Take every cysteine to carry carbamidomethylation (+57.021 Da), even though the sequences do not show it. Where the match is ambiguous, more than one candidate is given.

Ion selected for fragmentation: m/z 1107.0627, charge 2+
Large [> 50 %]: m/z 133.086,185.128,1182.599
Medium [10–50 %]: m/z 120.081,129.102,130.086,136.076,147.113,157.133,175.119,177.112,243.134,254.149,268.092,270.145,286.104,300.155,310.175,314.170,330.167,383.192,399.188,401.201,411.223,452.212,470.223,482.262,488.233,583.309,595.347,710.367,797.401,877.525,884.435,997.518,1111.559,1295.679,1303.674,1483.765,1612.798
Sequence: AIESSIESTLANLSSDIATYK
Match probability: 0.99
Modifications: none; Chemical formula: C95H157N23O37; Theoretical neutral mass: 2212.1111 Da; Error: -0.1 ppm; Intensity explained: 72%; Observed mass: 2212.111 Da
Peak labels:
- 147.113: y1+ +K
- 310.175: y2+ +Y
- 411.223: y3+ +T
- 482.262: y4+ +A
- 595.347: y5+ +I
- 710.367: y6+ +D
- 797.401: y7+ +S
- 884.435: y8+ +S
- 997.518: y9+ +L
- 1111.559: y10+ +N
- 1182.599: y11+ +A
- 1295.679: y12+ +L
- 1483.765: y14+ +ST
- 1612.798: y15+ +E
- 185.128: b2+ +AI
- 314.170: b3+ +E
- 401.201: b4+ +S
- 488.233: b5+ +S
- 129.102: y1-H2O+
- 130.086: y1-NH3+
- 383.192: b4-H2O+
- 470.223: b5-H2O+
- 583.309: b6-H2O+
- 157.133: a2+
- 243.134: int. IE
- 300.155: int. DIA
- 330.167: int. IES
- 136.076: imm. Y

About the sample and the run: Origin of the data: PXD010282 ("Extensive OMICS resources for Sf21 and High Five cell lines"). The study's record names Spodoptera frugiperda and Trichoplusia ni. Enzyme: trypsin. Charge deconvolution was applied to those fragments whose charge was readable.